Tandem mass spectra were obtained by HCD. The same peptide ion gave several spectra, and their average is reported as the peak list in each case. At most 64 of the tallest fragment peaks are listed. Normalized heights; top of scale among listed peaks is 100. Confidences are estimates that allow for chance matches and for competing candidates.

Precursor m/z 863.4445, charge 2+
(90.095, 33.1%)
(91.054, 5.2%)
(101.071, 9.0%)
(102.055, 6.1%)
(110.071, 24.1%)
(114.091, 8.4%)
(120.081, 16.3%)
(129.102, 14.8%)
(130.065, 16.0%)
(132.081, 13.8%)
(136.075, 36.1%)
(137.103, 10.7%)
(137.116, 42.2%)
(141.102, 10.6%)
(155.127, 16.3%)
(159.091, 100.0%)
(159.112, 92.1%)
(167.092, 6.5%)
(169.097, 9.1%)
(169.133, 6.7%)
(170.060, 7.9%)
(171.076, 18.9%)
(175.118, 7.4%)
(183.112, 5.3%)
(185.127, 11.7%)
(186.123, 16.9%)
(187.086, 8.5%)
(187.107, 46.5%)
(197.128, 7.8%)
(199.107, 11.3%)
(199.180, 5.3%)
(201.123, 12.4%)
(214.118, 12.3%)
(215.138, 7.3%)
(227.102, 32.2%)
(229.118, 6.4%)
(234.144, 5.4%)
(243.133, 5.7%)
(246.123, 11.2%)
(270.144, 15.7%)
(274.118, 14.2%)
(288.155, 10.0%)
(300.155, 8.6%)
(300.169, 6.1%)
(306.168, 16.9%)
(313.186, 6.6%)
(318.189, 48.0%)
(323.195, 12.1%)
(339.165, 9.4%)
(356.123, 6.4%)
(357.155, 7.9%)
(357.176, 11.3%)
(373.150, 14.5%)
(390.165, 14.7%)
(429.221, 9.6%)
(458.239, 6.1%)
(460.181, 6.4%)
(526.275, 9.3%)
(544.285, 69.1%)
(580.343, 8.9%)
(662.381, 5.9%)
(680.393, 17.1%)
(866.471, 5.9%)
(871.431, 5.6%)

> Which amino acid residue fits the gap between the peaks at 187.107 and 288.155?
That is a gap of 101.048, so it matches threonine (T) (residue mass 101.048).

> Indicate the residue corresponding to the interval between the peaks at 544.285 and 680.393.
Observed 136.108, residue mass 136.109, matched to lysine (K) with a heavy SILAC label.

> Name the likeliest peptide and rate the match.
SVTSWADLWK(+8)PEYK(+8)
Probability: 99%

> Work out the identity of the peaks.
155.127: y1
318.189: y2
544.285: y4
680.393: y5
866.471: y6
187.107: b2
288.155: b3
137.116: y1-H2O
429.221: y3-H2O
526.275: y4-H2O
662.381: y5-H2O
169.097: b2-H2O
270.144: b3-H2O
357.176: b4-H2O
159.112: a2
183.112: internal VT-H2O
199.107: internal PE-CO
201.123: internal VT
227.102: internal PE
229.118: internal DL
246.123: internal SW-CO
274.118: internal SW
300.155: internal ADL
300.169: internal LW
323.195: internal WK(+8)
373.150: internal WAD
390.165: internal PEY
460.181: internal SWAD
102.055: imm(E)
136.075: imm(Y)
159.091: imm(W)

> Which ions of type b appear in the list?
b2 and b3.

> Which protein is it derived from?
Spermidine/putrescine-binding periplasmic protein (potD, P0AFK9), residues 147 to 160.